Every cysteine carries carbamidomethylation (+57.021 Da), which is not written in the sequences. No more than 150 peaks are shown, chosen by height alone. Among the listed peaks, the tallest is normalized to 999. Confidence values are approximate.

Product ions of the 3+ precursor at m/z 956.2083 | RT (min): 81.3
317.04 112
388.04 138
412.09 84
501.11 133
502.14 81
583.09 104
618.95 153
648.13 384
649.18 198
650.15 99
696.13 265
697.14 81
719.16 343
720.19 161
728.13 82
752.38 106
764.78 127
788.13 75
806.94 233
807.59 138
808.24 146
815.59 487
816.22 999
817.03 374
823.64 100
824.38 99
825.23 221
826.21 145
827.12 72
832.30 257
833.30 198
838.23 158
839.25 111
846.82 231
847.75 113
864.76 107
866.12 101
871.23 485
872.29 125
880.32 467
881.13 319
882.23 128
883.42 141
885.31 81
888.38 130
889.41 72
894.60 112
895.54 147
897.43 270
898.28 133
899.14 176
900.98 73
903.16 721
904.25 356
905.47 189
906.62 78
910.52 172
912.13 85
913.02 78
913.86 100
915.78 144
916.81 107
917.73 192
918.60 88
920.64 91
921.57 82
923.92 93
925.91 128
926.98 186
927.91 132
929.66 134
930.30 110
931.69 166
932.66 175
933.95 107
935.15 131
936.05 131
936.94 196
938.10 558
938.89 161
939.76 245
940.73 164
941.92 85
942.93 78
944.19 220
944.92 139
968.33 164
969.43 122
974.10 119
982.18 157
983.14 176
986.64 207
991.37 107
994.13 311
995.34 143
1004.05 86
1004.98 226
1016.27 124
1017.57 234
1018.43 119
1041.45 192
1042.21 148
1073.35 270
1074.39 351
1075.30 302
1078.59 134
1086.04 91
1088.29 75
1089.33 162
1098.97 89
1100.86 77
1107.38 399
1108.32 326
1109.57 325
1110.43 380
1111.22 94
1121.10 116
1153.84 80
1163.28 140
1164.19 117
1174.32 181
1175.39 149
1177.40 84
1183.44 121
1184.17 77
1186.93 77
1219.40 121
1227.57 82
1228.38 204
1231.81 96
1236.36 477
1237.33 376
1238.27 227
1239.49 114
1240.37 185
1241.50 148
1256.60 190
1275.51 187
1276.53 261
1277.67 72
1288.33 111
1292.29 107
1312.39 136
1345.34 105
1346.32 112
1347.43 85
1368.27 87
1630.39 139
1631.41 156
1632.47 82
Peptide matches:
  GLIKPGESVLIEPTSGNTGIALAFIAAAR, 99%
Modified residues: none; Chemical formula: C129H216N34O39; Precursor error: +2.3 ppm; Bonds covered: 15 of 28; Residues whose order the peaks leave open: G1-K4, P5-L10, P13-G16, A27-R29
Peaks accounted for:
317.04  y3
388.04  y4
412.09  b4
501.11  y5
648.13  y6
649.18  y6 isotope
719.16  y7
720.19  y7 isotope
816.22  y17^2
832.30  y8
846.82  b17^2
880.32  y18^2
897.43  b18^2
903.16  y9
904.25  y9 isotope
925.91  b19^2
982.18  b20^2
994.13  b10
1016.27  y10
1073.35  y11
1074.39  b22^2
1100.86  b23-18^2
1107.38  b11
1108.32  b11 isotope
1110.43  b23^2
1183.44  b24^2
1236.36  b12
1237.33  b12 isotope
1275.51  b26^2
1288.33  y13

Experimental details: Protease: trypsin. Fragmentation by CID. Fragment m/z values are accurate only to about 0.5.